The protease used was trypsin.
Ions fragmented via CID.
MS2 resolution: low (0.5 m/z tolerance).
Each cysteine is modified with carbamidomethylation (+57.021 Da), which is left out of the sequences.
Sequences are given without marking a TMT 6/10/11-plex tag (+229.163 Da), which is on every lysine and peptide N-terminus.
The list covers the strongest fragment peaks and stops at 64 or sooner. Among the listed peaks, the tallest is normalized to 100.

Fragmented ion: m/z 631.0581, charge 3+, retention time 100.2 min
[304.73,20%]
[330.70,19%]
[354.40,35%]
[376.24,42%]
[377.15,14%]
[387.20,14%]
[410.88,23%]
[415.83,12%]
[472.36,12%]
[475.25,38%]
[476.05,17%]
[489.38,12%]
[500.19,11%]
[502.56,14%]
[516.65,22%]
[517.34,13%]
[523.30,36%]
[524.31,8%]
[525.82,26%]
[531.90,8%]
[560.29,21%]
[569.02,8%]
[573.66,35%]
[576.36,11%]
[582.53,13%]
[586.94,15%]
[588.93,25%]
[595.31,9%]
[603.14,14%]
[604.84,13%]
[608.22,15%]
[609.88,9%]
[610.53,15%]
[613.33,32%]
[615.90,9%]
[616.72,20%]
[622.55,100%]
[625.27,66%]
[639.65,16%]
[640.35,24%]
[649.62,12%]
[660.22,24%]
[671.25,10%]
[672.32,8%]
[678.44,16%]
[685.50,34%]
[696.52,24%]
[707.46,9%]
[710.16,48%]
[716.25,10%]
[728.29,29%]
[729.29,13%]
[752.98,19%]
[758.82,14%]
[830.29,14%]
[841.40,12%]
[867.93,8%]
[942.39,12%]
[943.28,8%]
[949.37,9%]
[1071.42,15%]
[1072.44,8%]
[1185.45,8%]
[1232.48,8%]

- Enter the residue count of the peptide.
  A total of 14 residues.

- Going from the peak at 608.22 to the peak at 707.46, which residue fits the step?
  Gap 99.24: valine (V), residue mass 99.07.

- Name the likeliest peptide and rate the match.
  QIHVLETLDLLVLR
Confidence: 0.99

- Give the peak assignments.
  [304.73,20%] b(3)++
[330.70,19%] none
[354.40,35%] b(4)++
[376.24,42%] none
[377.15,14%] none
[387.20,14%] y(3)
[410.88,23%] b(5)++
[415.83,12%] none
[472.36,12%] none
[475.25,38%] b(6)++
[476.05,17%] none
[489.38,12%] none
[500.19,11%] y(4)
[502.56,14%] none
[516.65,22%] none
[517.34,13%] none
[523.30,36%] none
[524.31,8%] none
[525.82,26%] b(7)++
[531.90,8%] none
[560.29,21%] none
[569.02,8%] none
[573.66,35%] none
[576.36,11%] none
[582.53,13%] b(8)++
[586.94,15%] none
[588.93,25%] none
[595.31,9%] none
[603.14,14%] none
[604.84,13%] none
[608.22,15%] b(3)
[609.88,9%] none
[610.53,15%] none
[613.33,32%] y(5)
[615.90,9%] none
[616.72,20%] none
[622.55,100%] none
[625.27,66%] precursor-H2O+++
[639.65,16%] none
[640.35,24%] b(9)++
[649.62,12%] none
[660.22,24%] none
[671.25,10%] none
[672.32,8%] none
[678.44,16%] none
[685.50,34%] none
[696.52,24%] b(10)++
[707.46,9%] b(4)
[710.16,48%] none
[716.25,10%] none
[728.29,29%] y(6)
[729.29,13%] y(6) M+1
[752.98,19%] b(11)++
[758.82,14%] none
[830.29,14%] none
[841.40,12%] y(7)
[867.93,8%] none
[942.39,12%] none
[943.28,8%] none
[949.37,9%] b(6)
[1071.42,15%] none
[1072.44,8%] none
[1185.45,8%] none
[1232.48,8%] none

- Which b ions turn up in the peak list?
  b3, b4, b5, b6, b7, b8, b9, b10 and b11.

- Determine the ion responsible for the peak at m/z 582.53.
  m/z 582.53, ion b(8)++, the first 8 residues (QIHVLETL), charge 2+.

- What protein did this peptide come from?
  GTPase-activating Rap/Ran-GAP domain-like protein 3 (Garnl3, Q3V0G7), residues 554 to 567.

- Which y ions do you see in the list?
  y3, y4, y5, y6 and y7.